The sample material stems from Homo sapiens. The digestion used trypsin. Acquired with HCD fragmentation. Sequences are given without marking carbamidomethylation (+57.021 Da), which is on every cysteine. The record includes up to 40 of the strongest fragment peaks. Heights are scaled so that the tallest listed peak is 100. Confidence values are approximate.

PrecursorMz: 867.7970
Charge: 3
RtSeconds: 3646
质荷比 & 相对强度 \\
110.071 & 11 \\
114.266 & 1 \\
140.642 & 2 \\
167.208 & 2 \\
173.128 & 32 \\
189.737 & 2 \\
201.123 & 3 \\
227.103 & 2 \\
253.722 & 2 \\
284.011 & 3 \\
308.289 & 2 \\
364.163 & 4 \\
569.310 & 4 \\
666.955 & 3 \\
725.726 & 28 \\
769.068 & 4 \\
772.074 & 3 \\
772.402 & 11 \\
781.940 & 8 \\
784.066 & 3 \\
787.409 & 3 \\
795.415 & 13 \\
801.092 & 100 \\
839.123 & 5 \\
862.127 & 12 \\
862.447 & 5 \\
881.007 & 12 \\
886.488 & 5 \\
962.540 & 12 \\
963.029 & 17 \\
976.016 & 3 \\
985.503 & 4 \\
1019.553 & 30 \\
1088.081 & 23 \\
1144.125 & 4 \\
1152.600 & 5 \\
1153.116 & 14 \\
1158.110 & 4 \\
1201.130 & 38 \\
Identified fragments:
569.310,y5
886.488,y8
781.940,y13²⁺
881.007,y15²⁺
962.540,y16²⁺
1019.553,y17²⁺
1088.081,y18²⁺
1201.130,y20²⁺
801.092,y20³⁺
201.123,b2
1152.600,b10
173.128,a2
862.127,prec-NH3³⁺
227.103,int(PE)
364.163,int(PEH)
110.071,imm(H)
Peptide: SLPEHNYVVLRYLMGFLHAVSR 0.90
Theoretical neutral mass: 2600.3686 Da | Backbone bonds with an ion: 9 of 21 | Protein match: Rho GTPase-activating protein 8 (ARHGAP8, P85298) | Protein positions: 340-361 | Species: Homo sapiens | Observed mass: 2600.369 Da